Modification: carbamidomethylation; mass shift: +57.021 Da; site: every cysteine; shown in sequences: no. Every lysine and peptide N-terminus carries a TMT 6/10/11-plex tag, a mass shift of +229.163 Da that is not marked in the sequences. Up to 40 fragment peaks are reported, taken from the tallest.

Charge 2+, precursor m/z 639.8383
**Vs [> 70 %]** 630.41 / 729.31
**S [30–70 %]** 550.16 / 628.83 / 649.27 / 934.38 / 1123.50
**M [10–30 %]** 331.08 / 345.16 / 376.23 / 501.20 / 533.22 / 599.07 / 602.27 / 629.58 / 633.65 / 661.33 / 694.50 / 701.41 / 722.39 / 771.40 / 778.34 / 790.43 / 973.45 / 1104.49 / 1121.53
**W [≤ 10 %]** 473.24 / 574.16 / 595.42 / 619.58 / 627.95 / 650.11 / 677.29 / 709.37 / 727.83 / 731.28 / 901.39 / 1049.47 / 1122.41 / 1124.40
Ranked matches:
  DGVEVPFMR | 99%
Modifications: only the fixed ones
Monoisotopic mass: 1277.6641 Da
Precursor mass error: -1.6 ppm
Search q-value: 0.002
Order not fixed by the main ion series: G2-V3, P6-F7
Peak identities:
- b5, 729.31
- y5, 649.27
- y8, 934.38
- y4, 550.16
- y4-17, 533.22
- b1, 345.16
- b8, 1104.49
- b3, 501.20
- y6, 778.34
- b7, 973.45
- a4, 602.27
- a3, 473.24
- y5 iso1, 650.11

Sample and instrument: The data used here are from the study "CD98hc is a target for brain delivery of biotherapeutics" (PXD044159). The sample material stems from Homo sapiens. Digested with trypsin. The instrument in this experiment was Orbitrap Fusion; ions were fragmented by CID. Expect fragment mass errors of up to 0.5 m/z.